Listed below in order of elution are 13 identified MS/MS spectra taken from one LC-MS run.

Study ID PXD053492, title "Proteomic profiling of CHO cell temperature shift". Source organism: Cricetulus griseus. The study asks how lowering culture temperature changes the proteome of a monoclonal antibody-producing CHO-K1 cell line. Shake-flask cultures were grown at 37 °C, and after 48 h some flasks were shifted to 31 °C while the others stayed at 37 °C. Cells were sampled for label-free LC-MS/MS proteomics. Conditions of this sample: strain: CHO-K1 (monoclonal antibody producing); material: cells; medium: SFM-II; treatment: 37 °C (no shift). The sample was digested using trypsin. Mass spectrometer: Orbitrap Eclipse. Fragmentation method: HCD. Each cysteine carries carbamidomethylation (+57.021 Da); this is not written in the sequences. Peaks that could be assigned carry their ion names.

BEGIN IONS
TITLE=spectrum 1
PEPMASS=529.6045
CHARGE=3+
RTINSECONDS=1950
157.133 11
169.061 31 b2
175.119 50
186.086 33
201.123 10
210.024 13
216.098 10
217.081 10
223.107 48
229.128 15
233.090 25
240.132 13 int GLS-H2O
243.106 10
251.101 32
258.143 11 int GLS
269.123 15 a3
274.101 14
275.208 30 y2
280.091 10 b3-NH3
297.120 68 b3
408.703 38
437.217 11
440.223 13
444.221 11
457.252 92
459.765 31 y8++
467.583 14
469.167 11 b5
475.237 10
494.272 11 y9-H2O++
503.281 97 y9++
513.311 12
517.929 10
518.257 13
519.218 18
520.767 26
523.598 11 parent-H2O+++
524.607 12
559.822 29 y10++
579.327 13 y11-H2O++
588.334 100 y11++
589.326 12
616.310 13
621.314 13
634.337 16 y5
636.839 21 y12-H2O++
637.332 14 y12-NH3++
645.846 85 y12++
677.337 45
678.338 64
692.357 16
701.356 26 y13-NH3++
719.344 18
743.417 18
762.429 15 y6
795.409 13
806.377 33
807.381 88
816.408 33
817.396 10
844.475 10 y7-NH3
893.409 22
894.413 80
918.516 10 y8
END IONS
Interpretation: [Gln->pyro-Glu]-QGQDGLSGVKETEKK
Est. probability: 0.99
Bonds covered: 9 of 14
Protein match: Endoplasmic reticulum resident protein 29 (Erp29, G3H284)
Order not fixed by the main ion series: Q1-G2, G8-V9, E11-E13
Probably mixed in: YSEGYPGQR, charge 2, m/z 528.74; its peaks: y1 175.119, b2 251.101, y4 457.252, y6 677.337, y7 806.377, y8 893.409

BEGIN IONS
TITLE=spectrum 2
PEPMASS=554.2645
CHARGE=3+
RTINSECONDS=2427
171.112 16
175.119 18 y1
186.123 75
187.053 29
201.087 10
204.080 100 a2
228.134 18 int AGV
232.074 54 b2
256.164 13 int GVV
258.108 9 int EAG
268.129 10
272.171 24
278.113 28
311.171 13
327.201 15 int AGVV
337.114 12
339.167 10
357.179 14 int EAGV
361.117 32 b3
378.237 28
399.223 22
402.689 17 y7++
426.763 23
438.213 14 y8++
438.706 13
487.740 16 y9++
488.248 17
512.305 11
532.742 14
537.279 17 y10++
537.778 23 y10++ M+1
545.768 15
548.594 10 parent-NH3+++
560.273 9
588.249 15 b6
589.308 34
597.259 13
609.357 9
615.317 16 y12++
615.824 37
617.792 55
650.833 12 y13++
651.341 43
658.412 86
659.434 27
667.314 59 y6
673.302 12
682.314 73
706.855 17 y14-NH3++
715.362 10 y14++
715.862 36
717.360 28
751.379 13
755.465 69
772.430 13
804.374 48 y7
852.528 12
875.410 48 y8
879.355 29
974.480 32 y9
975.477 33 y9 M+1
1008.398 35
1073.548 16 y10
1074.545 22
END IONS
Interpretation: CAEAGVVVAHGTYGNR
Est. probability: 0.99
Bonds covered: 9 of 15
Order not fixed by the main ion series: C1-A2, G5-V6, G11-N15

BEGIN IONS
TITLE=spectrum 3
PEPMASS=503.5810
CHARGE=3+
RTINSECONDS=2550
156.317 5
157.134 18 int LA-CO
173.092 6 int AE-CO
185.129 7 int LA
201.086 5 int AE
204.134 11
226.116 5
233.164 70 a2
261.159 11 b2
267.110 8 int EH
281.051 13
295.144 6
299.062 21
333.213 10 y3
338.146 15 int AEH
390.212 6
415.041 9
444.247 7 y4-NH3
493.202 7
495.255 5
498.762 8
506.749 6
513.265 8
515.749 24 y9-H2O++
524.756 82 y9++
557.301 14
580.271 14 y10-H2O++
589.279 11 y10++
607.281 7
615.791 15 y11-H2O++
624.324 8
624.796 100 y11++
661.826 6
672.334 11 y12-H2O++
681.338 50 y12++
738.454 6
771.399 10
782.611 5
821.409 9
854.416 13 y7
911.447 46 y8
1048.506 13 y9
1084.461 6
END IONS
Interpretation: FLAEHGTEYQSVK
Est. probability: 0.99
Bonds covered: 7 of 12
Order not fixed by the main ion series: T7-Q10, S11-K13

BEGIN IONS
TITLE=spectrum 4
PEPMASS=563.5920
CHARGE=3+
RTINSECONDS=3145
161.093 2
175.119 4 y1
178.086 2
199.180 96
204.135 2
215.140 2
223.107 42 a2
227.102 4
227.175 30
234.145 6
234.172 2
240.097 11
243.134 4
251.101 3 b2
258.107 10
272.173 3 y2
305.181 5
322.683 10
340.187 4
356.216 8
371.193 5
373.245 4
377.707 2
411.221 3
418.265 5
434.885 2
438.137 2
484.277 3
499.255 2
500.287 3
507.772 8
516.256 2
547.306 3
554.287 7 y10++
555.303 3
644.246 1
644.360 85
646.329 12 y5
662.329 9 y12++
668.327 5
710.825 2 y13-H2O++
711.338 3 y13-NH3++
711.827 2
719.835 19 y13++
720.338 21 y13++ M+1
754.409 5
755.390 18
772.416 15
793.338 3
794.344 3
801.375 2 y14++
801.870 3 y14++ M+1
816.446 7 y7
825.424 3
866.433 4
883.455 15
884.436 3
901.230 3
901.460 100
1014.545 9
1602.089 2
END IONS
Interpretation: SYDSEGPHGLPYNPR
Est. probability: 0.99
Bonds covered: 8 of 14
Protein match: Gamma-glutamylaminecyclotransferase (Ggact, G3HGS3)
Order not fixed by the main ion series: S4-E5, G6-H8, G9-L10, P11-N13

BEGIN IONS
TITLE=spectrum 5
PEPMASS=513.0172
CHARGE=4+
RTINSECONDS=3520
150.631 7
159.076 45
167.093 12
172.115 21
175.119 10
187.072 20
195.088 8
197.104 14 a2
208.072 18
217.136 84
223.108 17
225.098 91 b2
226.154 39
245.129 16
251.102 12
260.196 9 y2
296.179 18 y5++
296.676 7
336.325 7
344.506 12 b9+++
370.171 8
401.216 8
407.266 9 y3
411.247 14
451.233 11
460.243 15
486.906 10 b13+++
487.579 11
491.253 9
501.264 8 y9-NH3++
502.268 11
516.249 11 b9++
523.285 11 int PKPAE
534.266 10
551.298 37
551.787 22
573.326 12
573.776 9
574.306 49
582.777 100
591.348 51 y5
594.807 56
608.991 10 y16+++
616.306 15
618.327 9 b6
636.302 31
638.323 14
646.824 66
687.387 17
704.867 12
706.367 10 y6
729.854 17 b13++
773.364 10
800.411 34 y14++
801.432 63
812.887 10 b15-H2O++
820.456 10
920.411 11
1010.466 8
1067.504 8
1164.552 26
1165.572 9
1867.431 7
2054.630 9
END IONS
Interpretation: SHPKPAEFHAQLDPSFIK
Est. probability: 0.90
Bonds covered: 8 of 17
Order not fixed by the main ion series: S1-H2, P3-K4, P5-A6, E7-H9, A10-L12, P14-S15, I17-K18

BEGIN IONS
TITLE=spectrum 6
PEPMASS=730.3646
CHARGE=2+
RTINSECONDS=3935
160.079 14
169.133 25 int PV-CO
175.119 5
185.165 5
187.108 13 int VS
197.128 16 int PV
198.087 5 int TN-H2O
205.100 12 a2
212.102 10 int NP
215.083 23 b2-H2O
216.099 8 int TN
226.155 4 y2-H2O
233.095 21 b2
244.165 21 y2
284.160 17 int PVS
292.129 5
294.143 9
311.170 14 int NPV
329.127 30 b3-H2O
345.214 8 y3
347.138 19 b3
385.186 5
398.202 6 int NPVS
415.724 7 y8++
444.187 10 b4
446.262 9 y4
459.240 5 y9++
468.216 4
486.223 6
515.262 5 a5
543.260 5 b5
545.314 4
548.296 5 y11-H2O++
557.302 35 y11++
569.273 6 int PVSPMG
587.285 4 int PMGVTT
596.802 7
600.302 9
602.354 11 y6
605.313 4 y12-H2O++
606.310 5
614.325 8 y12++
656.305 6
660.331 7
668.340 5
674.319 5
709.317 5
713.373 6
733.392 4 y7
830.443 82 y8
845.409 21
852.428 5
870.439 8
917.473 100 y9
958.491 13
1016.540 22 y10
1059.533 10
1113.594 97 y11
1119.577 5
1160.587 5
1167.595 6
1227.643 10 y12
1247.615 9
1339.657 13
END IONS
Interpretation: MTNPVSPMGVTTPK
Est. probability: 0.99
Bonds covered: 10 of 13
Order not fixed by the main ion series: M1-T2, G9-V10, P13-K14

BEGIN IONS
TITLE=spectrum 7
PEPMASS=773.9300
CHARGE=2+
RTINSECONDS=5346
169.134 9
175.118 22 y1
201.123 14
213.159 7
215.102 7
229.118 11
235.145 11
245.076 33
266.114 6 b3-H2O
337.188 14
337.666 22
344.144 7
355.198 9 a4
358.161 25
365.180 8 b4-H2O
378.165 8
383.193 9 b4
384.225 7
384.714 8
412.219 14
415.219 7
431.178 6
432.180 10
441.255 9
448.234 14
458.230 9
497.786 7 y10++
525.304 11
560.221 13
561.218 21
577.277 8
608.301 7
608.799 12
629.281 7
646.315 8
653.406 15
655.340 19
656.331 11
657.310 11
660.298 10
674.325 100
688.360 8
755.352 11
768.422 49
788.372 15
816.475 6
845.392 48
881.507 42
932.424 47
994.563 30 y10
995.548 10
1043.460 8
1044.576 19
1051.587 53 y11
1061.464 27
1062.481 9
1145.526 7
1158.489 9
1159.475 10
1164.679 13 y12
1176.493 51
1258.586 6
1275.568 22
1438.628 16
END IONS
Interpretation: EGPVLGPPPVASALSR
Est. probability: 0.90
Bonds covered: 4 of 15
Order not fixed by the main ion series: E1-V4, P7-S15
Probably mixed in: DLKPSNILYVDESGNPECLR, charge 3, m/z 773.71; its peaks: b2 229.118, y3 448.234, y4 577.277, b6 655.340, y5 674.325, b7 768.422, y6 788.372, y7 845.392, b8 881.507, y8 932.424, b9 1044.576, y9 1061.464, y10 1176.493, y11 1275.568, y12 1438.628

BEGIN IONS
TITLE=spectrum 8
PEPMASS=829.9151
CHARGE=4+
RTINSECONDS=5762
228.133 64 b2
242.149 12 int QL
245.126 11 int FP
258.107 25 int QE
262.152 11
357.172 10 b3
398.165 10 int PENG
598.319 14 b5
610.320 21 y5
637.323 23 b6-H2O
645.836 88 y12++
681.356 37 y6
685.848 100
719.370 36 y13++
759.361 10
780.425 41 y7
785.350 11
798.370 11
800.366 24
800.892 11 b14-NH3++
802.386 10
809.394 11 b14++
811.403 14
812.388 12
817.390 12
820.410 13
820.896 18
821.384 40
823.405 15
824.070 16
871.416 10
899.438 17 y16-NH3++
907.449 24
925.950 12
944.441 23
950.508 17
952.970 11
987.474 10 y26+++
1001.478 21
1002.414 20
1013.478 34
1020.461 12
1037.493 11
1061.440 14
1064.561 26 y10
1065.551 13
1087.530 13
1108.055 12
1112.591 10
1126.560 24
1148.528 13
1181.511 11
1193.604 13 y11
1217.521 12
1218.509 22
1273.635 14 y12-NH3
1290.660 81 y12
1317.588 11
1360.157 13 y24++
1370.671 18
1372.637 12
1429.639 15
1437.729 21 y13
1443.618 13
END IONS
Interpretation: VQEQLGNDVVEKYDYVFPENGLVAYKDGK
Est. probability: 0.90
Bonds covered: 11 of 28
Protein match: Phosphomannomutase (Pmm2, G3GVN0)
Order not fixed by the main ion series: V1-Q2, Q4-L5, G6-D14, Y15-V16, N20-L22, Y25-K29

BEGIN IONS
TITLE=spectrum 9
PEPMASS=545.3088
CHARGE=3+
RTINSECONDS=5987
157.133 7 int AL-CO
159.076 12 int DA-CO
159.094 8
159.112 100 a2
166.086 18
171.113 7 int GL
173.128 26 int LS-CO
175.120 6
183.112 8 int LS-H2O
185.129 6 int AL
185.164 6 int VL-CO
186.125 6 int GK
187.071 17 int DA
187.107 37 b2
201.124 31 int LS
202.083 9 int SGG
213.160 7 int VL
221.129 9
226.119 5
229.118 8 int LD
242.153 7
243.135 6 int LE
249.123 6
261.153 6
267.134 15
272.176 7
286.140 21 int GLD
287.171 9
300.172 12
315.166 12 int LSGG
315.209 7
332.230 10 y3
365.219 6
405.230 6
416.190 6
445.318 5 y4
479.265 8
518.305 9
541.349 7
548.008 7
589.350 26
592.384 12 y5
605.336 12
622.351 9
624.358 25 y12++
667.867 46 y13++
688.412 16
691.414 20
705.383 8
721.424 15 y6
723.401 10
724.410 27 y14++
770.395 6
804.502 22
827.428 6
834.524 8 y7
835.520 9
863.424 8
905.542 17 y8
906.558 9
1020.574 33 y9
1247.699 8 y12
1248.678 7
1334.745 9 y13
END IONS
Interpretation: SVLSGGLDALEFIGKK
Est. probability: 0.85
Alternative assignments: SVISGGLDALEFIGKK (confidence 0.15)
These differ only by I and L, which have the same mass.
Bonds covered: 10 of 15
Order not fixed by the main ion series: S1-V2, G5-L7, G14-K16

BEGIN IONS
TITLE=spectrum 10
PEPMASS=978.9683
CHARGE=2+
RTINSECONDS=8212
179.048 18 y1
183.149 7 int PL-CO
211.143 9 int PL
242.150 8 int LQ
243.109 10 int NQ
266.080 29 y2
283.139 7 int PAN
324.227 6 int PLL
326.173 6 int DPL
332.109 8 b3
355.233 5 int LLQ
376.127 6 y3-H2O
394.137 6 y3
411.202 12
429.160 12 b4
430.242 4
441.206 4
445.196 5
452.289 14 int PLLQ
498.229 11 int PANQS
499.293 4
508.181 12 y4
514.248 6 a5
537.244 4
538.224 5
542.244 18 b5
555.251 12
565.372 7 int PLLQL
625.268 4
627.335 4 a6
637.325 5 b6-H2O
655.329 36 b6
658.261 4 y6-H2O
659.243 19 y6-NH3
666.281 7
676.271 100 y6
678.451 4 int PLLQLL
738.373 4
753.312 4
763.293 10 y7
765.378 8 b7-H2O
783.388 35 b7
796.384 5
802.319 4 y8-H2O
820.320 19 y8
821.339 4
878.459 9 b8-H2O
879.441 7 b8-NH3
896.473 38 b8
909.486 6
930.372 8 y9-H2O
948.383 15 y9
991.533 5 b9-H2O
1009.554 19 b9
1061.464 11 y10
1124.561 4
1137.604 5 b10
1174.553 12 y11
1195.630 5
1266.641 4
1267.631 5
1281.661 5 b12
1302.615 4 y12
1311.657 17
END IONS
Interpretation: TDDPLLQLLQGSPANQSC
Est. probability: 0.99
Bonds covered: 14 of 17
Protein match: m7GpppX diphosphatase (Dcps, G3HFJ1)
Order not fixed by the main ion series: T1-D3, P13-A14

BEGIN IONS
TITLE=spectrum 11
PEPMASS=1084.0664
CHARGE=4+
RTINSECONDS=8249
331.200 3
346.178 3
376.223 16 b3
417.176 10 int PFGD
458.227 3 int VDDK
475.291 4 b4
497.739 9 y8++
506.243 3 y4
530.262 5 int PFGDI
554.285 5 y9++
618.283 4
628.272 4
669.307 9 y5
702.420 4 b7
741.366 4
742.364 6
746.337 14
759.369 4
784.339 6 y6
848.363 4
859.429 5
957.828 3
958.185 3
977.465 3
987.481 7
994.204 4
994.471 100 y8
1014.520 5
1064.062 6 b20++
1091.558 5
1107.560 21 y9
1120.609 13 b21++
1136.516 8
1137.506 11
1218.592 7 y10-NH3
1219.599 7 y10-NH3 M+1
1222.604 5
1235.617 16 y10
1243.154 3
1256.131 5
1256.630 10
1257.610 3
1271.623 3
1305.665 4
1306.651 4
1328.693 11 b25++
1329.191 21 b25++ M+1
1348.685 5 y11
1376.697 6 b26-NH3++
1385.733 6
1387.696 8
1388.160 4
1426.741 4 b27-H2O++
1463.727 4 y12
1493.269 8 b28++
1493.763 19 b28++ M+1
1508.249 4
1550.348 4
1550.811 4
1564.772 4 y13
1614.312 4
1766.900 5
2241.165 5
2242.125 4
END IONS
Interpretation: VLYVGGLAEEVDDKVLHAAFIPFGDITDIQIPLDYETEK
Est. probability: 0.90
Bonds covered: 15 of 38
Protein match: Peptidyl-prolyl cis-trans isomerase E (Ppie, G3HN81)
Order not fixed by the main ion series: V1-Y3, G5-L7, A8-F20, P22-D25, P32-L33, E36-K39

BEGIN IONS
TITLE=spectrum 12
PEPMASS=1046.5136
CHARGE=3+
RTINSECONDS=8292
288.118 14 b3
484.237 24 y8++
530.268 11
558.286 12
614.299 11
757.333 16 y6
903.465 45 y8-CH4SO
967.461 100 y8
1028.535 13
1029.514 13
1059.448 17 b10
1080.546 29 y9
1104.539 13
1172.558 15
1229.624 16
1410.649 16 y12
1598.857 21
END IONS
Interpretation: SEAMNGNLQNILSLLESNELPLSM[Oxidation]NSFR
Est. probability: 0.90
Bonds covered: 6 of 27
Protein match: Leucine-rich PPR motif-containing protein, mitochondrial (Lrpprc, G3GV47)
Order not fixed by the main ion series: S1-A3, M4-N10, I11-E16, S17-E19, P21-L22, S23-R28

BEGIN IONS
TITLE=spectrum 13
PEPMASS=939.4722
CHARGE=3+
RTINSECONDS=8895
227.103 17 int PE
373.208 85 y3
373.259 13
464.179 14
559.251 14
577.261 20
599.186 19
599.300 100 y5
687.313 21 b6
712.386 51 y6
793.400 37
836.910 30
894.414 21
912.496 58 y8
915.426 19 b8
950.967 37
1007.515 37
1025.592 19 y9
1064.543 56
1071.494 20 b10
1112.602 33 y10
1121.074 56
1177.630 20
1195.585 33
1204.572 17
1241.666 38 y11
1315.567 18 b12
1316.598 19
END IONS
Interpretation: LCANDILDGVDEFIESISLLPEPEK
Est. probability: 0.90
Bonds covered: 11 of 24
Order not fixed by the main ion series: L1-I6, L7-D8, G9-V10, D11-E12, F13-I14, S18-L19, P21-E22, P23-K25